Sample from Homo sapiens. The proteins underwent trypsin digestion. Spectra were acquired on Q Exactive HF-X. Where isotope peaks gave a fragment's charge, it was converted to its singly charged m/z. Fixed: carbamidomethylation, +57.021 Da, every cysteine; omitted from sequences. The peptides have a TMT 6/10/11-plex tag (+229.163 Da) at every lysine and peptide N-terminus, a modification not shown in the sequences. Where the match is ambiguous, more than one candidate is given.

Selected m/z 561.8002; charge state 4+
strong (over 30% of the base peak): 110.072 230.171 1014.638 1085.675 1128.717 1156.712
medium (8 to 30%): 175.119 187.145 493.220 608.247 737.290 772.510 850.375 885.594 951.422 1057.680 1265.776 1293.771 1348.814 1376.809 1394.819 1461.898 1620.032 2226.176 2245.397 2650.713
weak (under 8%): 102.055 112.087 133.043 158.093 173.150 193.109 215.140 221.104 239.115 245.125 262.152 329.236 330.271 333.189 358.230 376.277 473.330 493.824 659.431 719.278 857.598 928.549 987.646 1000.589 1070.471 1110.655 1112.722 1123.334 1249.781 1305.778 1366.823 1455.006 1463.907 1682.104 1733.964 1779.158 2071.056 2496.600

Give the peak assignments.
| m/z | ion |
|---|---|
| 175.119 | y1+ +R |
| 262.152 | y2+ +S |
| 333.189 | y3+ +A |
| 493.220 | y4+ +C |
| 608.247 | y5+ +D |
| 737.290 | y6+ +E |
| 850.375 | y7+ +L |
| 951.422 | y8+ +T |
| 358.230 | b1+ +Q |
| 772.510 | b3+ +GK |
| 885.594 | b4+ +L |
| 1014.638 | b5+ +E |
| 1085.675 | b6+ +A |
| 1156.712 | b7+ +A |
| 1293.771 | b8+ +H |
| 1394.819 | b9+ +T |
| 158.093 | y1-NH3+ |
| 245.125 | y2-NH3+ |
| 719.278 | y6-H2O+ |
| 1070.471 | y9-H2O+ |
| 1376.809 | b9-H2O+ |
| 1733.964 | b12-H2O+ |
| 857.598 | a4+ |
| 1057.680 | a6+ |
| 1128.717 | a7+ |
| 1265.776 | a8+ |
| 1366.823 | a9+ |
| 187.145 | internal TL-CO |
| 215.140 | internal TL |
| 221.104 | internal HT-H2O |
| 239.115 | internal HT |
| 102.055 | imm E |
| 110.072 | imm H |
| 112.087 | imm R-NH3 |
| 133.043 | imm C(cam) |
| 230.171 | whole tag |

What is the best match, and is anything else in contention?
QGKLEAAHTLEDCASR, 99%

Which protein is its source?
Kinesin light chain 2 (KLC2, Q9H0B6), residues 462 to 477.

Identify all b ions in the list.
b1, b3, b4, b5, b6, b7, b8 and b9.